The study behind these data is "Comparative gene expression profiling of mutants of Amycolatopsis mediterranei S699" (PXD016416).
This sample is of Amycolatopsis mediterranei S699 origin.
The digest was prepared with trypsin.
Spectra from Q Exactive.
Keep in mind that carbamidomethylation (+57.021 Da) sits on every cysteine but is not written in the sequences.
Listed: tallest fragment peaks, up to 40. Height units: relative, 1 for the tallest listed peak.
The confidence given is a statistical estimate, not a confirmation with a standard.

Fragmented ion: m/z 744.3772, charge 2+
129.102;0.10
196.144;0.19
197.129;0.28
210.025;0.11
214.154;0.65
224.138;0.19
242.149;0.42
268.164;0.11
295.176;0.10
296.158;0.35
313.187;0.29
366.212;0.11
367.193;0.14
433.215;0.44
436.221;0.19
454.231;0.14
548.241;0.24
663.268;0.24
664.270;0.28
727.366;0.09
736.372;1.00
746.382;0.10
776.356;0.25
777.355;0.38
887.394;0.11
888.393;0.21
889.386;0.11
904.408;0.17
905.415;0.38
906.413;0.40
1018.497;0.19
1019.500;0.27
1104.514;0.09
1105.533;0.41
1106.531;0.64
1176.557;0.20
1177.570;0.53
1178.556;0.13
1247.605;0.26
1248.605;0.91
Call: QLAASLQLDDGSNR
Posterior probability: 99%
Runners-up: n/a
PTMs: none; Calculated monoisotopic mass: 1486.7376 Da; Precursor error: +1.5 ppm; Matched intensity: 33%; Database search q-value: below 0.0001; Taxon: Amycolatopsis mediterranei; Observed mass: 1486.740 Da; Residues the ladder does not order: Q1-L2, A4-L6, G11-R14
Peak identities:
* 214.154 = a2
* 224.138 = b2-H2O
* 242.149 = b2
* 295.176 = b3-H2O
* 296.158 = b3-NH3
* 313.187 = b3
* 366.212 = b4-H2O
* 367.193 = b4-NH3
* 433.215 = y4
* 454.231 = b5-NH3
* 548.241 = y5
* 663.268 = y6
* 776.356 = y7
* 904.408 = y8